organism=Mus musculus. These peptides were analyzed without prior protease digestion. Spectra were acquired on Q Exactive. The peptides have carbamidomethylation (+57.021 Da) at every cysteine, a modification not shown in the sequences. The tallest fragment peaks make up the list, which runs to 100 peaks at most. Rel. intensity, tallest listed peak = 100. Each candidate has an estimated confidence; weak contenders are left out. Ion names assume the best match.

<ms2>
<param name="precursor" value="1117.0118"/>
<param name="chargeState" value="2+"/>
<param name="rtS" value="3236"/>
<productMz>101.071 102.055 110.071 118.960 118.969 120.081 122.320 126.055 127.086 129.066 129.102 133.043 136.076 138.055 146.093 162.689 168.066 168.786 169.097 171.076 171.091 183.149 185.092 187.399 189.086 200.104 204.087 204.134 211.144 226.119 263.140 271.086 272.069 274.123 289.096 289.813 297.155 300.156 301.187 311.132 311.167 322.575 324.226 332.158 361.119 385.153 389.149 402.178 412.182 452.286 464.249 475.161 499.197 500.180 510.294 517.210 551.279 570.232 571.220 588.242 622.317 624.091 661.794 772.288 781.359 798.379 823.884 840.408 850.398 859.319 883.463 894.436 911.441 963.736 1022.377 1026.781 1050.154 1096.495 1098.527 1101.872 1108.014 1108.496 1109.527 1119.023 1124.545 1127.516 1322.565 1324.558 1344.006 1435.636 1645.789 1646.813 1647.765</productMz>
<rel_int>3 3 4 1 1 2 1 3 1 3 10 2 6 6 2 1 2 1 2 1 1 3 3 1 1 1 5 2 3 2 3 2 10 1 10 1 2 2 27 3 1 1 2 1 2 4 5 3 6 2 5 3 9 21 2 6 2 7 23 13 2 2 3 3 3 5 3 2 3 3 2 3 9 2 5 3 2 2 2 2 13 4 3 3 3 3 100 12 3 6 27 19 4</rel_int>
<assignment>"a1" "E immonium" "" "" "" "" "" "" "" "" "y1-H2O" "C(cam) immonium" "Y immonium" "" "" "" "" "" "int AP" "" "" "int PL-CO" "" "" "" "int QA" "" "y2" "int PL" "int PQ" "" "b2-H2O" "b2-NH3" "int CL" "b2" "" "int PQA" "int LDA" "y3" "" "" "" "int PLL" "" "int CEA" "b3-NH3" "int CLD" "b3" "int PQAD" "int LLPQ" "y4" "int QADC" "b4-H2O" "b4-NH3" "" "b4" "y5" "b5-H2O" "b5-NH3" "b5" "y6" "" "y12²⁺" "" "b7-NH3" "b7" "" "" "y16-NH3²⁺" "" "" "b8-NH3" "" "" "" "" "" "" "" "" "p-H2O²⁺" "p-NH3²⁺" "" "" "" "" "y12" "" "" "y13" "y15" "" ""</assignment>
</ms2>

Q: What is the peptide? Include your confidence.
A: QCLDAPLLPQADCEASYPGK
Conf.: confident

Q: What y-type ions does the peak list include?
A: y2, y3, y4, y5, y6, y12, y13 and y15.

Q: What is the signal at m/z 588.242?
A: The ion b5 gives the peak at m/z 588.242; it corresponds to the first 5 residues (QCLDA), charge 1+.

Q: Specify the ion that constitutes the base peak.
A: m/z 1322.565 = y12; the last 12 residues (PQADCEASYPGK), charge 1+.